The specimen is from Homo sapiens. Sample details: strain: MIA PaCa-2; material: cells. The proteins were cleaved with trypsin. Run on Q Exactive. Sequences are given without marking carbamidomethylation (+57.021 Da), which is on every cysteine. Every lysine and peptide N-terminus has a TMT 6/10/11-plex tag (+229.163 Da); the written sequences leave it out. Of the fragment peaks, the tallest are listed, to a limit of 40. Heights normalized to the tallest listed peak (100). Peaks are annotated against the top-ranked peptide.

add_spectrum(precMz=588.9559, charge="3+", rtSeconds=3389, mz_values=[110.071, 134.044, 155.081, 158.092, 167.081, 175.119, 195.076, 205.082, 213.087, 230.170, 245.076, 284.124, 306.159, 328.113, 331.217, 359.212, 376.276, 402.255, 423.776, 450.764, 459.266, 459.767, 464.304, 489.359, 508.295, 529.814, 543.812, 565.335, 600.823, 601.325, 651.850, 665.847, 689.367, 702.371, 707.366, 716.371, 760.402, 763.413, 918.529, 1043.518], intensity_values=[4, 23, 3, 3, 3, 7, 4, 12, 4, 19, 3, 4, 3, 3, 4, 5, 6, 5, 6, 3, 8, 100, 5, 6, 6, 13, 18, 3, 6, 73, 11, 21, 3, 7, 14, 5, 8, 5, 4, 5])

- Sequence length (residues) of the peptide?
  12 amino acid residues.

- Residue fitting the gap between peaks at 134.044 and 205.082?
  The gap is 71.038, which matches alanine (A), residue mass 71.037.

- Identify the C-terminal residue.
  D, that is, aspartate.

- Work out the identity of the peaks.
  134.044: y1, 205.082: y2, 359.212: b1, 402.255: b3++, 918.529: b4, 459.767: b4++, 508.295: b5++, 543.812: b6++, 601.325: b7++, 665.847: b8++, 716.371: b9++, 450.764: b4-H2O++, 707.366: b9-H2O++, 331.217: a1, 213.087: int DP, 245.076: int DE, 284.124: int DPA, 230.170: intact tag

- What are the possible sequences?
  ESKDPADETEAD
Estimated probability: 99%